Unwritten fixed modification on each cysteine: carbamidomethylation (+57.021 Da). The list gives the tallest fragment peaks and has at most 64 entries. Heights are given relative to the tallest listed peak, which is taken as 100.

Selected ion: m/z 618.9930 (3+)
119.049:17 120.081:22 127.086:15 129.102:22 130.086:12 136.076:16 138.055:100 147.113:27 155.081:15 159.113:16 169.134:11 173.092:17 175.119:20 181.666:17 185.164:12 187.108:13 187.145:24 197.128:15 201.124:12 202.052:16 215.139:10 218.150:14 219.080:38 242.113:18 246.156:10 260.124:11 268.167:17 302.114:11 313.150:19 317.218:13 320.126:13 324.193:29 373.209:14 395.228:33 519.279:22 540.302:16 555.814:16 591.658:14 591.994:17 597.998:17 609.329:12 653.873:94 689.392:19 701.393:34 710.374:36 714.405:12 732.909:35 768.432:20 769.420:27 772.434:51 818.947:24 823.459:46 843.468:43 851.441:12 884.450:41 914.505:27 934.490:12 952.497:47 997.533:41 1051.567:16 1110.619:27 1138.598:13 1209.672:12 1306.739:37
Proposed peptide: AM[Oxidation]TASAPVLLDHLSDVAK
Match probability: 99%
Other candidates: none
Chemical formula: C80H135N21O27S | Calculated mass: 1853.9557 Da | Intensity explained: 43% | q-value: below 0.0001 | Protein: Histidine--tRNA ligase (hisS, P9WFV5) | Location: 217-234 | Organism: Mycobacterium tuberculosis
Fragment annotation: 147.113 [y1], 218.150 [y2], 317.218 [y3], 159.113 [y3++], 519.279 [y5], 769.420 [y7], 884.450 [y8], 997.533 [y9], 1110.619 [y10], 555.814 [y10++], 1306.739 [y12], 653.873 [y12++], 689.392 [y13++], 732.909 [y14++], 768.432 [y15++], 818.947 [y16++], 219.080 [b2], 320.126 [b3], 129.102 [y1-H2O], 130.086 [y1-NH3], 201.124 [y2-NH3], 155.081 [b2-CH4SO], 302.114 [b3-H2O], 242.113 [int TAS-H2O], 260.124 [int TAS], 268.167 [int APV]

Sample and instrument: In terms of species, the sample is from Mycobacterium tuberculosis H37Rv. The peptides result from digestion with trypsin. Mass spectrometer: Orbitrap Eclipse.